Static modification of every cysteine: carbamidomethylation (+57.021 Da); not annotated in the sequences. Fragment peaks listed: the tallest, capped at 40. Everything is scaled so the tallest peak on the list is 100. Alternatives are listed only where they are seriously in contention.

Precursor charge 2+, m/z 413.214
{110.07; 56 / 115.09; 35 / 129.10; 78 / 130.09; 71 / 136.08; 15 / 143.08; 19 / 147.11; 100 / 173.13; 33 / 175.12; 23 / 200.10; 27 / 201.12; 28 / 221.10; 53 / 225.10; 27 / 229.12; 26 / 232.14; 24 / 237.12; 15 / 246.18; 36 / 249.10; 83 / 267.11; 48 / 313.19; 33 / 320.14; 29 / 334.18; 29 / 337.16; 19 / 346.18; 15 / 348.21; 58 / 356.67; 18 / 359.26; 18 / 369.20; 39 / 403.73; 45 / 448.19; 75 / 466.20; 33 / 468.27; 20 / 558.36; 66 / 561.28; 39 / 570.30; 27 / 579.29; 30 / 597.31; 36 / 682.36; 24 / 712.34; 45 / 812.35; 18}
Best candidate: LDEVHGR
Probability: 0.99
Other candidates: -
Modifications: none
Theoretical neutral mass: 824.4141 Da
Share of listed intensity explained: 21%
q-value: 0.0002
Source protein: Nuclear segregation protein Bfr1 (A0A0F7SQN1)
Protein's organism: Phaffia rhodozyma
Observed mass: 824.413 Da
Residues whose order the peaks leave open: none
Labelled peaks:
110.07  immonium H
712.34  y6+
369.20  y3+
597.31  y5+
201.12  a2+
229.12  b2+
232.14  y2+
175.12  y1+
468.27  y4+
356.67  y6++
Likely interfering peptide: EHAQLVK, 2+, precursor 412.73. Ions: y1+ 147.11, y2+ 246.18, b2+ 267.11, y3+ 359.26, b4+ 466.20, y5+ 558.36, b5+ 579.29

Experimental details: Sampled organism(s): Phaffia rhodozyma. Protease used: trypsin. The peptide ions were fragmented by HCD; the mass spectrometer was Q Exactive HF-X.